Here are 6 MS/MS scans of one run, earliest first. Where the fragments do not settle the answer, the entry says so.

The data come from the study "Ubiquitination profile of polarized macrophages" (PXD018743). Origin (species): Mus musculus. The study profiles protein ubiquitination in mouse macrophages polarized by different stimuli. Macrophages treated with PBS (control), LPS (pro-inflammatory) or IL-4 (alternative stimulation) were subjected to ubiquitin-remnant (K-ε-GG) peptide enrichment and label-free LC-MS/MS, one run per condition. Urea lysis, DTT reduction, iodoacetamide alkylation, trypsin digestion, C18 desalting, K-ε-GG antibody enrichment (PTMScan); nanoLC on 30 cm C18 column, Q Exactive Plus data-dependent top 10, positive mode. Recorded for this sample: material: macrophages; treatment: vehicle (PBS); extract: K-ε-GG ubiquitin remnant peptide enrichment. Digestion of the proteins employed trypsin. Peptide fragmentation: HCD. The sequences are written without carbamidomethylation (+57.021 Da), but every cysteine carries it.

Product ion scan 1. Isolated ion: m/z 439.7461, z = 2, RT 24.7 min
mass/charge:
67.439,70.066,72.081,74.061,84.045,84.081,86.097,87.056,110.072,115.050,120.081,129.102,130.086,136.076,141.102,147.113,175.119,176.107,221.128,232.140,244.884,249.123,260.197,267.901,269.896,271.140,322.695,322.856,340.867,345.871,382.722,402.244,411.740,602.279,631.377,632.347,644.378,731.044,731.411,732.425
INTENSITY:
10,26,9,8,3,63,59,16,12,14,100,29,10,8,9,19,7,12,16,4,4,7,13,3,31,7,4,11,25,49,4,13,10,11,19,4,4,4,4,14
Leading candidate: FSK[GG]GIGR - 0.85
PTMs: a diglycine remnant of ubiquitin on K3; Matched intensity: 29%; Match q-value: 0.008; Measured neutral mass: 877.478 Da; Residues the ladder does not order: G4-I5
Peak labels:
imm. L/I	86.10
imm. F	120.08
y1	175.12
y2	232.14
y5++	322.70
y4	402.24
y5	644.38
y6	731.41

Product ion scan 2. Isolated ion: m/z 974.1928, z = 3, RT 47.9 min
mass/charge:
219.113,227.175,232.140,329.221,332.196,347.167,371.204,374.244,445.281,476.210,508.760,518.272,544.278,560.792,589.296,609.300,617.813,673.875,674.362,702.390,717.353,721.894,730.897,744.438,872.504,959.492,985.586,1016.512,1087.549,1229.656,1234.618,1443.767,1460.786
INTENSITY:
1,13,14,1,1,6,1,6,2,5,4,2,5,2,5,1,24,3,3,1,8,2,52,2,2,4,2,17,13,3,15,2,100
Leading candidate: unidentified
Measured neutral mass: 2919.557 Da

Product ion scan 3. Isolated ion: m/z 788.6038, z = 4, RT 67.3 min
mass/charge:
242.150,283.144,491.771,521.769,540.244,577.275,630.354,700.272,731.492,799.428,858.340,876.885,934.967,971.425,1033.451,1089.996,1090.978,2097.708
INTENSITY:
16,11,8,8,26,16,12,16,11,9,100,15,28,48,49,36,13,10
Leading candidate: no confident match
Measured neutral mass: 3150.386 Da

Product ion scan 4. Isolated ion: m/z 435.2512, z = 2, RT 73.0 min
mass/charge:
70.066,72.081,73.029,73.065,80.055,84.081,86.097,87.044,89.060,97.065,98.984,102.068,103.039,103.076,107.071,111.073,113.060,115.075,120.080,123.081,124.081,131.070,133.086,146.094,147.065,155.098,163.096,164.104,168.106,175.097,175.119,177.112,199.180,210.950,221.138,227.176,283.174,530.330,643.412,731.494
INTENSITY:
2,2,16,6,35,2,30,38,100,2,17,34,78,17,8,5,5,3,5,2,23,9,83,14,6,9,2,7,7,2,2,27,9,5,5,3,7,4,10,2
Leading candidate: no peptide assigned
Measured neutral mass: 868.488 Da

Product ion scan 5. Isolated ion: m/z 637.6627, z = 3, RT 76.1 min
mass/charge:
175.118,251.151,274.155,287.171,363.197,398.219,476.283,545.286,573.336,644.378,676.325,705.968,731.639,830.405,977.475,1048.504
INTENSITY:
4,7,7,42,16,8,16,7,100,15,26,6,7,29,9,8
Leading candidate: no confident match
Measured neutral mass: 1909.966 Da

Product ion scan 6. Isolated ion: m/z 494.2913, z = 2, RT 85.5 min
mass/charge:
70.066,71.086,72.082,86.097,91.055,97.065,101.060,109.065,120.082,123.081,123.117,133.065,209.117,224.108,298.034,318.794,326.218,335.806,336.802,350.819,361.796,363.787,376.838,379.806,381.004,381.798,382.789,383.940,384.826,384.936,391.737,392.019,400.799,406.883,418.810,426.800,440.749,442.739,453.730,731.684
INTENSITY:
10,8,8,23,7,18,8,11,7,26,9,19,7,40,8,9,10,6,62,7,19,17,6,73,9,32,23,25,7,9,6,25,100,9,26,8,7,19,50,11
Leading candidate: no confident match
Measured neutral mass: 986.568 Da